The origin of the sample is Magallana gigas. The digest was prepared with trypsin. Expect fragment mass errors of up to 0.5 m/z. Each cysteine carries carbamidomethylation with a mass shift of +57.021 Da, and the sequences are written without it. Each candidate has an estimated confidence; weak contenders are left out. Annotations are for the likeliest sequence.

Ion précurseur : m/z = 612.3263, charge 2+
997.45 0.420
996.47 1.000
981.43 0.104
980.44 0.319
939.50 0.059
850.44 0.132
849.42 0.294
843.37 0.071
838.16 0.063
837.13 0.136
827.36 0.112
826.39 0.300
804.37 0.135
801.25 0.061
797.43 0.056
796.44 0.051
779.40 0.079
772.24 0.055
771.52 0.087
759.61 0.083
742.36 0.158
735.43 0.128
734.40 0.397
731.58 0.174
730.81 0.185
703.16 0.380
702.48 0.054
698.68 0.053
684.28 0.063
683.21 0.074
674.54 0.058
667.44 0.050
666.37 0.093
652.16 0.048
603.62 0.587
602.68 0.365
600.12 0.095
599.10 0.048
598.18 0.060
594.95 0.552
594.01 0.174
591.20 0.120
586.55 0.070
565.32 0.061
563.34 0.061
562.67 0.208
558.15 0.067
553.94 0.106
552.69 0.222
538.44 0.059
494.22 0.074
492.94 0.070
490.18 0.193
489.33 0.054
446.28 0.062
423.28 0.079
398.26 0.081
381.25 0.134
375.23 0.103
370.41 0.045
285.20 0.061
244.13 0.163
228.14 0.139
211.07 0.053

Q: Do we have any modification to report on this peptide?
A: No, nothing to report.

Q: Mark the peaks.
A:
ion	m/z
b2-NH3	211.07
b2	228.14
b3	285.20
y3 or b4-NH3	381.25
b4	398.26
y4	494.22
y10-H2O^2	553.94
b5	558.15
y5	565.32
p-H2O^2	603.62
y6	666.37
y6 13C	667.44
y7	826.39
y7 13C	827.36
b8	843.37
y8	939.50
y9	996.47
y9 13C	997.45

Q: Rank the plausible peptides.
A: VQGLCTALSFK
ID confidence: confident, 99%

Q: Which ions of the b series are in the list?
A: b2, b3, b4, b5 and b8.

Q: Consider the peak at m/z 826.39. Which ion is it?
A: Peak at m/z 826.39, assigned y7: the last 7 residues (CTALSFK), charge 1+.